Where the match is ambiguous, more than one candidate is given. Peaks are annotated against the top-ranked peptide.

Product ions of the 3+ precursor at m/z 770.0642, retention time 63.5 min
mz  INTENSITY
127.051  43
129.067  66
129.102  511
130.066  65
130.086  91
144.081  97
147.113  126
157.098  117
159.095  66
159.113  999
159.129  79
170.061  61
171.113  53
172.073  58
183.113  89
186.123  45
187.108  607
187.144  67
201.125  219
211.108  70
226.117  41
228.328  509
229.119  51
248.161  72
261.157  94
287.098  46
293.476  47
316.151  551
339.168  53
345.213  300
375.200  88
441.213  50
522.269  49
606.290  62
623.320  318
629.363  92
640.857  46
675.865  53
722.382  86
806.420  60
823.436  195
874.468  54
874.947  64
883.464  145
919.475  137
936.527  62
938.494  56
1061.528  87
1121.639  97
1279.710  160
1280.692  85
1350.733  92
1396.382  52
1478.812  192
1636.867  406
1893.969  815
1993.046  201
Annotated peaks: y1+ 147.113, y2+ 261.157, y3+ 375.200, y4+ 522.269, y5+ 623.320, y6+ 722.382, y7+ 823.436, y8+ 936.527, y10+ 1121.639, y12+ 1279.710, y13+ 1350.733, y13++ 675.865, y15+ 1478.812, y17+ 1636.867, y18++ 883.464, y20+ 1893.969, y21+ 1993.046, y22++ 1061.528, b2+ 187.108, b3+ 316.151, y1-H2O+ 129.102, y1-NH3+ 130.086, y5-NH3+ 606.290, y7-NH3+ 806.420, y8-NH3+ 919.475, y18-H2O++ 874.468, y18-NH3++ 874.947, y20-H2O++ 938.494, a2+ 159.113, int GA 129.067, int VG 157.098, int TV-H2O 183.113, int GK 186.123, int TV 201.125, int VE-H2O 211.108, int VE 229.119
Possible sequences:
- SVEVGAEGTGAAGTGKITVTFNNK (99%)
Modifications: none | Chemical formula: C98H162N28O36 | Theoretical neutral mass: 2307.1707 Da | Mass error: +0.1 ppm | Matched intensity: 78% | Bond coverage: 17 of 23 | From protein: PilA1 (pilA1, B6SE73) | Protein's organism: Kingella kingae | Order not shown by the fragments: S1-V2, G5-A6, G8-T9, G10-A11, G13-T14, G15-K16

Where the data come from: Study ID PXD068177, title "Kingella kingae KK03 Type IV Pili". The sample derives from Kingella kingae PYKK081. Proteomic identification of proteins in purified type IV pili from wild-type Kingella kingae strain KK03, used to find the minor pilins that make up the pilus. A single pilus preparation was analysed; the rest of the study used genetics, adherence, motility and transformation assays. Peptides were generated by digestion with trypsin. Recorded on Orbitrap Exploris 480.